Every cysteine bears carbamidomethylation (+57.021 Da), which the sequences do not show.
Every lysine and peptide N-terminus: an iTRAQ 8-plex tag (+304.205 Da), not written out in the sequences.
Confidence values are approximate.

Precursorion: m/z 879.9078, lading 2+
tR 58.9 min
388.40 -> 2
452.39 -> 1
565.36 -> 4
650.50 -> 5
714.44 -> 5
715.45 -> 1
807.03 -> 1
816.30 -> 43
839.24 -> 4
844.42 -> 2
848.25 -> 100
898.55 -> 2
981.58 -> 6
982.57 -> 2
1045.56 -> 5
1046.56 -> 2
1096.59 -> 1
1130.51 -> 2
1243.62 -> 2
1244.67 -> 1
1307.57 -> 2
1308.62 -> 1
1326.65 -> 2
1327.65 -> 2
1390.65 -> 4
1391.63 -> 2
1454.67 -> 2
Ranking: {"M[Oxidation]FDM[Oxidation]GFEYQVR": "90%"}
Molecular formula: C71[13C]7H115N18[15N]O23S2; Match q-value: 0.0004; From protein: ATP-dependent RNA helicase DDX42 (Ddx42, A0A8I5ZLP6); Protein positions: 466-476; Measured neutral mass: 1757.801 Da; Residues the ladder does not order: M1-D3, M4-E7, Y8-R11
Assigned peaks: y(4) (565.36), y(8) (1045.56), b(3) (714.44), b(3) iso1 (715.45), y(8) iso1 (1046.56)

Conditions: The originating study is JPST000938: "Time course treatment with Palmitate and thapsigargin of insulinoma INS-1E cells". This one is from Rattus rattus. Sample details: material: INS-1E insulinoma cells; strain: INS-1E. enzyme=trypsin. MS/MS on LTQ Orbitrap Velos, fragmentation by CID. Fragments were measured at unit resolution, so match them within 0.5 m/z.